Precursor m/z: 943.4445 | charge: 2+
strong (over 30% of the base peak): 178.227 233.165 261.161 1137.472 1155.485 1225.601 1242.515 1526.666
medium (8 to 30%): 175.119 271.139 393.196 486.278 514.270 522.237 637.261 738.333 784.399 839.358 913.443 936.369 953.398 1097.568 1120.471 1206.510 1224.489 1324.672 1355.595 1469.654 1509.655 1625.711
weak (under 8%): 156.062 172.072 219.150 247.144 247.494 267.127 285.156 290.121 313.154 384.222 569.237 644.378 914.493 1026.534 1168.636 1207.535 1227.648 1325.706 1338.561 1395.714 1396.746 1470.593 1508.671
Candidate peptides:
1. LFVGNLSW(+15.99)NTTDESMR (99%)
Chemical formula: C81H124N22O28S
Precursor mass error: +3.6 ppm
Intensity explained: 71%
Bonds covered: 12 of 15
Source protein: Uncharacterized protein (I4F81_000433, A0ACC3BIP5)
Neutral mass: 1884.874 Da
Annotated peaks: {"y9-18": 1137.472, "y10": 1242.515, "y13": 1526.666, "a2": 233.165, "b2": 261.161, "y9": 1155.485, "y4": 522.237, "y8": 953.398, "y11": 1355.595, "y14": 1625.711, "y3": 393.196, "y12": 1469.654, "y10-18": 1224.489, "y7": 839.358, "int. VGN": 271.139, "y13-17": 1509.655, "y1": 175.119, "y8-17": 936.369, "b5-17": 514.270, "y5": 637.261, "int. GNL": 285.156, "int. FV": 247.144, "y9-18^2": 569.237, "int. FV-28": 219.150, "y13-18": 1508.671, "b6": 644.378, "int. GN": 172.072, "y11-17": 1338.561}

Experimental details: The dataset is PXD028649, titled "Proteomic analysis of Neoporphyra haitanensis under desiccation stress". The material is from Pyropia haitanensis. Experimental condition: material: thalli; treatment: hydrated (control). The proteins were cleaved with trypsin. Acquisition details: instrument Orbitrap Fusion Lumos, fragmentation HCD.